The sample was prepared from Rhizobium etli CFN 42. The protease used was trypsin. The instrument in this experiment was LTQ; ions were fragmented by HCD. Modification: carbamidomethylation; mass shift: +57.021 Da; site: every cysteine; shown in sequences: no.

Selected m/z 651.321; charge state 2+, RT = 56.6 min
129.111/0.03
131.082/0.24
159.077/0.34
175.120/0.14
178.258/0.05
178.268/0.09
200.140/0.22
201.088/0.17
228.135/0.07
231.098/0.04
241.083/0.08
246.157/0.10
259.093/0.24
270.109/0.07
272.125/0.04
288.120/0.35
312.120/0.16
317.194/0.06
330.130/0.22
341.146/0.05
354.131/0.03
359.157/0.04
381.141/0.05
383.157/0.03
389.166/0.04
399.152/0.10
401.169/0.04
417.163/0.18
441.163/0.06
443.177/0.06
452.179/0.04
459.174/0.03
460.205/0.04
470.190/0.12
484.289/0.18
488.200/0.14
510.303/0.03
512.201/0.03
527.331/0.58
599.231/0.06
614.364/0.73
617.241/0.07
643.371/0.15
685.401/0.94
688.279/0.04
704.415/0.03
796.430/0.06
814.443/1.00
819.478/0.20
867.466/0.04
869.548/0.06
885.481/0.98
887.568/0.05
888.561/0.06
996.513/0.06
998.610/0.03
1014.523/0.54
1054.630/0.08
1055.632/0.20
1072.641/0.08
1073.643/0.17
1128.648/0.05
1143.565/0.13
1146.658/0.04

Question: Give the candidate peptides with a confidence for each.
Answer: SAEEAEASPLAAR
Estimated confidence: confident

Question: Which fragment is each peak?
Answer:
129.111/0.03 [none]
131.082/0.24 [a_2]
159.077/0.34 [b_2]
175.120/0.14 [y_1]
178.258/0.05 [none]
178.268/0.09 [none]
200.140/0.22 [none]
201.088/0.17 [internal AE]
228.135/0.07 [none]
231.098/0.04 [internal EE-CO]
241.083/0.08 [internal EE-H2O]
246.157/0.10 [y_2]
259.093/0.24 [internal EE]
270.109/0.07 [b_3-H2O]
272.125/0.04 [internal AEA]
288.120/0.35 [b_3]
312.120/0.16 [internal AEE-H2O]
317.194/0.06 [y_3]
330.130/0.22 [internal AEE]
341.146/0.05 [none]
354.131/0.03 [none]
359.157/0.04 [internal AEAS]
381.141/0.05 [none]
383.157/0.03 [none]
389.166/0.04 [a_4]
399.152/0.10 [b_4-H2O]
401.169/0.04 [internal AEEA]
417.163/0.18 [b_4]
441.163/0.06 [none]
443.177/0.06 [none]
452.179/0.04 [none]
459.174/0.03 [internal EEAE]
460.205/0.04 [a_5]
470.190/0.12 [b_5-H2O]
484.289/0.18 [none]
488.200/0.14 [b_5]
510.303/0.03 [y_5-NH3]
512.201/0.03 [none]
527.331/0.58 [y_5]
599.231/0.06 [b_6-H2O]
614.364/0.73 [y_6]
617.241/0.07 [b_6]
643.371/0.15 [none]
685.401/0.94 [y_7]
688.279/0.04 [b_7]
704.415/0.03 [none]
796.430/0.06 [y_8-H2O]
814.443/1.00 [y_8]
819.478/0.20 [none]
867.466/0.04 [y_9-H2O]
869.548/0.06 [none]
885.481/0.98 [y_9]
887.568/0.05 [none]
888.561/0.06 [none]
996.513/0.06 [y_10-H2O]
998.610/0.03 [none]
1014.523/0.54 [y_10]
1054.630/0.08 [none]
1055.632/0.20 [none]
1072.641/0.08 [none]
1073.643/0.17 [none]
1128.648/0.05 [none]
1143.565/0.13 [y_11]
1146.658/0.04 [none]